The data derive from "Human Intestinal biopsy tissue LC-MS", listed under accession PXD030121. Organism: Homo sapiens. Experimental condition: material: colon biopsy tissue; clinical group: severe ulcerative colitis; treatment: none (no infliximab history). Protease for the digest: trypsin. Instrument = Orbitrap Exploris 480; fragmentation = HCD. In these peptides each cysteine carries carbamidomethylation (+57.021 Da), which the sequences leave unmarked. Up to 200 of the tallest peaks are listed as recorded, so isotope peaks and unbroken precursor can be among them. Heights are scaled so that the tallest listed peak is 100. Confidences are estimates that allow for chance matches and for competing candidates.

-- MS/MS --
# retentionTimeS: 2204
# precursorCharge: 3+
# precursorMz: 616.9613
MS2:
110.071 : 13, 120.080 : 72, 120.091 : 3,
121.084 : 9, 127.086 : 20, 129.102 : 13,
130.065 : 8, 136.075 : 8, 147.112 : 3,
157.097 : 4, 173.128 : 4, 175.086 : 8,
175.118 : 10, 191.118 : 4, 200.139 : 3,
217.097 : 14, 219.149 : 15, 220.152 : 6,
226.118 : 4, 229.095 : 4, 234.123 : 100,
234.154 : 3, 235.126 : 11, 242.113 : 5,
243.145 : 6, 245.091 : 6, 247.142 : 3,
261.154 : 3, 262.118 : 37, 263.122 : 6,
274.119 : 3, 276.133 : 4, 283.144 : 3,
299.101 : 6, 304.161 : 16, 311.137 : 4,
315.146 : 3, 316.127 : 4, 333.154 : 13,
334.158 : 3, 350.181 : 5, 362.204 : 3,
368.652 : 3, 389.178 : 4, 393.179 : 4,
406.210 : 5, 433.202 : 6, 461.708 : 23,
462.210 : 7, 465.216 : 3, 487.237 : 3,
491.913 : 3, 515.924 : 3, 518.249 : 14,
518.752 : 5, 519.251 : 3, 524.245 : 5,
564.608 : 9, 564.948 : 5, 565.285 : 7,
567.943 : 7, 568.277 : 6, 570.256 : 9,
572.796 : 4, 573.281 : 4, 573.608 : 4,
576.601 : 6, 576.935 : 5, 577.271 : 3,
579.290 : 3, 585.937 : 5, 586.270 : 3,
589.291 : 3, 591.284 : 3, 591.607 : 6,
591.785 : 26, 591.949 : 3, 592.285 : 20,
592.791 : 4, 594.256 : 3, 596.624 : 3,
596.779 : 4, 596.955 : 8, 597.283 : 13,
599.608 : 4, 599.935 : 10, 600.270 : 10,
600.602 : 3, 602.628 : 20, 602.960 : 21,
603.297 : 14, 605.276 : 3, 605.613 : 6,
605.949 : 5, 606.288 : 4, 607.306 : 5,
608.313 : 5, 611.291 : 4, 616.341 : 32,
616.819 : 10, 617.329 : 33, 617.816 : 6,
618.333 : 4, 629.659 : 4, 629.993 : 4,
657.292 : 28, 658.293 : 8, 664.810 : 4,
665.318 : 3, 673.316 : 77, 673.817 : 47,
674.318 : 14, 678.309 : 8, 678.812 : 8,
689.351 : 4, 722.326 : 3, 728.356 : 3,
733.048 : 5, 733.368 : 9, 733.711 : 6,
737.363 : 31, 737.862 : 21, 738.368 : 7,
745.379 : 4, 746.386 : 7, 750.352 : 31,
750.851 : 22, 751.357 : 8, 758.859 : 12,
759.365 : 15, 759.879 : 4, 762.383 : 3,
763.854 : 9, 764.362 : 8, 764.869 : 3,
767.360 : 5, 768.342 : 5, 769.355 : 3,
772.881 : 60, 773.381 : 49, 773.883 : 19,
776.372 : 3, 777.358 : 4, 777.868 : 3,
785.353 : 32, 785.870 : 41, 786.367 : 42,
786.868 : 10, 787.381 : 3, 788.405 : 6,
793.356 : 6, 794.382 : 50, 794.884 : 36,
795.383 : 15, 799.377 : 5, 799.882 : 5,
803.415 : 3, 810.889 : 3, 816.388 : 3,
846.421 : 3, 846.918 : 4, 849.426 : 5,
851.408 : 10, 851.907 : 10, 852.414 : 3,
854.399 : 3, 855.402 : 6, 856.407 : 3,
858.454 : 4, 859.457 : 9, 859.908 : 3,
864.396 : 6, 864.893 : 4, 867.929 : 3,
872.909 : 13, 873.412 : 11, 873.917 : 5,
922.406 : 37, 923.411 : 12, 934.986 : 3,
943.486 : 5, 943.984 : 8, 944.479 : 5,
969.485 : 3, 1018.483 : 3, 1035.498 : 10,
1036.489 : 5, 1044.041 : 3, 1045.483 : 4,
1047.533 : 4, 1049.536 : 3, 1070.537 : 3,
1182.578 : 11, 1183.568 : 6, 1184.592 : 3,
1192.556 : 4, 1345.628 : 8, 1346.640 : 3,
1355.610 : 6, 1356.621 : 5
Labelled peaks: 175.118 [y1 +R] | 304.161 [y2 +E] | 433.202 [y3 +E] | 570.256 [y4 +H] | 657.292 [y5 +S] | 785.353 [y6 +Q] | 393.179 [y6++] | 922.406 [y7 +H] | 461.708 [y7++] | 1035.498 [y8 +L] | 518.249 [y8++] | 591.785 [y9++ +F] | 1345.628 [y10 +Y] | 673.316 [y10++] | 758.859 [y11++ +K[Carbamyl]] | 794.382 [y12++ +A] | 262.118 [b2 +NF] | 333.154 [b3 +A] | 750.352 [y11-NH3++] | 785.870 [y12-NH3++] | 245.091 [b2-NH3] | 315.146 [b3-H2O] | 316.127 [b3-NH3] | 234.123 [a2] | 611.291 [p-NH3+++] | 243.145 [internal AK[Carbamyl]] | 283.144 [internal YF-CO] | 311.137 [internal YF] | 406.210 [internal AK[Carbamyl]Y] | 110.071 [immonium H] | 120.080 [immonium F] | 136.075 [immonium Y] | 121.084 [immonium F 13C] | 235.126 [a2 13C] | 263.122 [b2 13C] | 334.158 [b3 13C] | 462.210 [y7++ 13C] | 518.752 [y8++ 13C] | 519.251 [y8++ 13C2] | 592.285 [y9++ 13C] | 592.791 [y9++ 13C2] | 658.293 [y5 13C] | 673.817 [y10++ 13C] | 674.318 [y10++ 13C2] | 750.851 [y11-NH3++ 13C] | 751.357 [y11-NH3++ 13C2] | 759.365 [y11++ 13C] | 786.367 [y12-NH3++ 13C] | 786.868 [y12-NH3++ 13C2] | 794.884 [y12++ 13C] | 795.383 [y12++ 13C2] | 923.411 [y7 13C] | 1346.640 [y10 13C]
Peptide call: NFAK[Carbamyl]YFLHQSHEER [probable, 90%]
Mods: carbamylation on K4; Theoretical neutral mass: 1847.8703 Da; Precursor error: -4.5 ppm; Bonds covered: 12 of 13; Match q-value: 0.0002; Protein's organism: Homo sapiens; Precursor neutral mass: 1847.862 Da; Residues whose order the peaks leave open: N1-F2